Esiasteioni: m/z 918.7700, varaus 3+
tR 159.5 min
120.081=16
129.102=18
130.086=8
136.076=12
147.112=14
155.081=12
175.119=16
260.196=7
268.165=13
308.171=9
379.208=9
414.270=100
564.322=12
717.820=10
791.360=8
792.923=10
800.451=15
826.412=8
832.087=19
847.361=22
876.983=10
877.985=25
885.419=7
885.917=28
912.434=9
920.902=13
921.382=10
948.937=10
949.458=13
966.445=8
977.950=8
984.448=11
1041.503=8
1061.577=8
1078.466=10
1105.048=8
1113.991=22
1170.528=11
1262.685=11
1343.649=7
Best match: GSDPSTHQRPPSEMADFLSDAIPGLK isolated at M+1
How sure: 0.90
Modified residues: none; Theoretical neutral mass: 2752.3126 Da; Backbone bonds with an ion: 11 of 25; Source protein: TBC1 domain family member 15 (TBC1D15, Q8TC07); Location: 263-288; Species: Homo sapiens; Precursor neutral mass: 2753.288 Da (M+1 peak); Stretches of unproven order: G1-D3, P4-T6, H7-R9, P10-D16, S19-D20, P23-G24
Ion assignments: {"147.112": "y1", "260.196": "y2", "414.270": "y4", "800.451": "y8", "1105.048": "y20^2+", "832.087": "y23^3+", "966.445": "b9", "847.361": "b16^2+", "920.902": "b17^2+", "1078.466": "b20^2+", "1113.991": "b21^2+", "1170.528": "b22^2+", "129.102": "y1-H2O", "130.086": "y1-NH3", "912.434": "precursor-H2O^3+", "155.081": "int PG", "268.165": "int IPG", "120.081": "imm F"}

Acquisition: The biological material was derived from Homo sapiens. The sample: run type: fraction series; strain: HEK293; material: cells; dose: 250 µg peptide; fraction: 03. The enzyme used for digestion was trypsin. The method of fragmentation was HCD.